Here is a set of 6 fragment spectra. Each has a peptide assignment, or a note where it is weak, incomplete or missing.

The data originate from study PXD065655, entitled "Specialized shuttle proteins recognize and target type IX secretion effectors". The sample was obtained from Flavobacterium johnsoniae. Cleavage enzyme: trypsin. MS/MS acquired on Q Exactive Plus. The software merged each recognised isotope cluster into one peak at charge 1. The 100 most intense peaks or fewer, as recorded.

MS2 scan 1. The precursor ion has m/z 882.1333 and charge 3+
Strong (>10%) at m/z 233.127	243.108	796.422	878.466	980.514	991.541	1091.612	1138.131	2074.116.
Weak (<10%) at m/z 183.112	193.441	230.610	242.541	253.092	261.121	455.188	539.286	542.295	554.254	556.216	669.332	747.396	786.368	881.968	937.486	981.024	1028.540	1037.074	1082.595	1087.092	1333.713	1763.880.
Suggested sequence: AN[Deamidated]GQTVLAEGEKINQVLPLEGFSTK, 0.45 or ANGQ[Deamidated]TVLAEGEKINQVLPLEGFSTK, 0.10
The fragments leave the site open.
Marked peaks (first sequence):
539.286 y5
878.466 y8
991.541 y9
980.514 y18 2+
1037.074 y19 2+
1028.540 y19-NH3 2+
455.188 b5-H2O
554.254 b6-H2O
243.108 NQ internal
981.024 y18 2+ M+1

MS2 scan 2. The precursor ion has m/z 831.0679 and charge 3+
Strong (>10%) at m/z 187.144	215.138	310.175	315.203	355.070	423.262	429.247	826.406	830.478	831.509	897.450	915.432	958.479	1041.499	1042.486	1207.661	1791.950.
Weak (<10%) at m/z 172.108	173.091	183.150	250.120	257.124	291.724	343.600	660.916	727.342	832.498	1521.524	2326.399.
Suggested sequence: [Carbamidomethyl]-AAGLGDQGVATSSDVFSQQWNPAK, 0.35
Marked peaks:
315.203 y3
429.247 y4
958.479 y8
257.124 b3
727.342 b8
826.406 b9
897.450 b10
172.108 a2

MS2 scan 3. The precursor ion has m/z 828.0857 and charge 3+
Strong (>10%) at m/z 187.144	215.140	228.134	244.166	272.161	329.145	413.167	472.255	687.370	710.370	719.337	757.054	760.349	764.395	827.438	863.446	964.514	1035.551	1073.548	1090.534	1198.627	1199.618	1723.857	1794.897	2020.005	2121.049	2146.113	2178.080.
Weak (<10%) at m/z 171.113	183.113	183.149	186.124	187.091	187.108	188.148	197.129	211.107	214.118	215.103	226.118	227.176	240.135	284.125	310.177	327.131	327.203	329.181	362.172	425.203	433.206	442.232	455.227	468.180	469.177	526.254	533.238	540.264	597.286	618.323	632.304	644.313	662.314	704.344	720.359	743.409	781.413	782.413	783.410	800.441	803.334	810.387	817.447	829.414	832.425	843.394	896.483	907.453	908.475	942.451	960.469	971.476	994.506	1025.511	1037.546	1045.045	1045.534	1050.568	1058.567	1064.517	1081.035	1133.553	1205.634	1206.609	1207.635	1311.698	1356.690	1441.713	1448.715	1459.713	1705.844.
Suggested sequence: INVDVFAPGEEIYATVPNN[Deamidated]KYK, 0.50 or INVDVFAPGEEIYATVPN[Deamidated]NKYK, 0.45
The fragments leave the site open.
Marked peaks (first sequence):
310.177 y2
764.395 y6
964.514 y8
1035.551 y9
1311.698 y11
1723.857 y15
1794.897 y16
971.476 y17 2+
228.134 b2
327.203 b3
442.232 b4
1705.844 y15-H2O
211.107 b2-NH3
425.203 b4-NH3
226.118 APG internal
272.161 ATV internal
284.125 PGE internal
327.131 PNN[Deamidated] internal
329.145 NVD internal
362.172 DVF internal
413.167 PGEE internal
433.206 DVFA internal
455.227 PNN[Deamidated]K internal
526.254 PGEEI internal

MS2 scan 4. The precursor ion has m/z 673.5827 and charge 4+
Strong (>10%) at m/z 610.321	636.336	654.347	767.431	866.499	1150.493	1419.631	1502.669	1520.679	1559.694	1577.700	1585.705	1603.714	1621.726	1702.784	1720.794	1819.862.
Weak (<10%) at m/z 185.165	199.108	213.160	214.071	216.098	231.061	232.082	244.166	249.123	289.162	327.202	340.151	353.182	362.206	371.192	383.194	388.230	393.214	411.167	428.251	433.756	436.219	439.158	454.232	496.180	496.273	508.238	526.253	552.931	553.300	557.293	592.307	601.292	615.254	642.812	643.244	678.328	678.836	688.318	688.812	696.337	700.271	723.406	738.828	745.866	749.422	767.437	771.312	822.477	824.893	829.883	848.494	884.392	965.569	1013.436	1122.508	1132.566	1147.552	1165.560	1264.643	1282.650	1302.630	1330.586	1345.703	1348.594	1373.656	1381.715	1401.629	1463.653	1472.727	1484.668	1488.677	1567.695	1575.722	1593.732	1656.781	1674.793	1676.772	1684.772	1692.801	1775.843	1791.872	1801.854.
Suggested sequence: no peptide assigned

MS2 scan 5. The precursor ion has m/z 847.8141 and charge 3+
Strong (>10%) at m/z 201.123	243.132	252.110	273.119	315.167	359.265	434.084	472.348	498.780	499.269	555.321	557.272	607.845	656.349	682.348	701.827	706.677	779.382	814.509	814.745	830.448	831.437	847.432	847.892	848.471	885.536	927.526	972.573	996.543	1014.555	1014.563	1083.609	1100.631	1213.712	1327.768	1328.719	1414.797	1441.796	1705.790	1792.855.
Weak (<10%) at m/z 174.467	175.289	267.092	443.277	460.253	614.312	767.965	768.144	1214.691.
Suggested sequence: [Carbamidomethyl]-KKVGNTELSISNLQSADQVLLVK, 0.45 or KKVGNTE[Carbamidomethyl]LSISNLQSADQVLLVK, 0.15 or KK[Carbamidomethyl]VGNTELSISNLQSADQVLLVK, 0.05
The fragments leave the site open.
Marked peaks (first sequence):
359.265 y3
472.348 y4
814.509 y7
885.536 y8
443.277 y8 2+
972.573 y9
1100.631 y10
1213.712 y11
1327.768 y12
1414.797 y13
927.526 b8
1014.555 b9
1214.691 b11
607.845 b11 2+
1328.719 b12
1441.796 b13
1083.609 y10-NH3
996.543 b9-H2O
498.780 b9-H2O 2+
499.269 b9-NH3 2+
555.321 b10-H2O 2+
656.349 b12-NH3 2+
201.123 LS internal
243.132 EL internal
273.119 GNT internal
315.167 ISN internal

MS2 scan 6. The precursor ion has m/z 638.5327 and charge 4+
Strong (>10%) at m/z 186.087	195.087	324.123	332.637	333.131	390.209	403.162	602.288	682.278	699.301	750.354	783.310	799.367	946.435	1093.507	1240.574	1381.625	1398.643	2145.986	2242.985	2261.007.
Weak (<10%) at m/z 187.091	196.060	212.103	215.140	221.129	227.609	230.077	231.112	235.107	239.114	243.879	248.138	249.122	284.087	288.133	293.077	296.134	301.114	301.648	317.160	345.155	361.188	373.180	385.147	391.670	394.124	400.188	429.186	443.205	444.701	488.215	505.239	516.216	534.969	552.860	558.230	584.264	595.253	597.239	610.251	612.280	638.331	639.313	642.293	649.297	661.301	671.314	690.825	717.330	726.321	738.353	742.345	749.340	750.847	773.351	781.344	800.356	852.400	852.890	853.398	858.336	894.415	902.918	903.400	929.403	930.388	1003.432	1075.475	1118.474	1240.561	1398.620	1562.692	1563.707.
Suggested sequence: ANDFGHTGFTGTFFFM[Carbamidomethyl]NPDTNR, 0.25 or ANDFGH[Carbamidomethyl]TGFTGTFFFMNPDTNR, 0.10
The fragments leave the site open.
Marked peaks (first sequence):
390.209 y3
505.239 y4
602.288 y5
301.648 y5 2+
186.087 b2
301.114 b3
373.180 y3-NH3
699.301 y6-NH3
284.087 b3-NH3
783.310 b8-NH3
516.216 b10-NH3 2+
595.253 b12-NH3 2+
296.134 GHT internal
443.205 FGHT internal
187.091 b2 M+1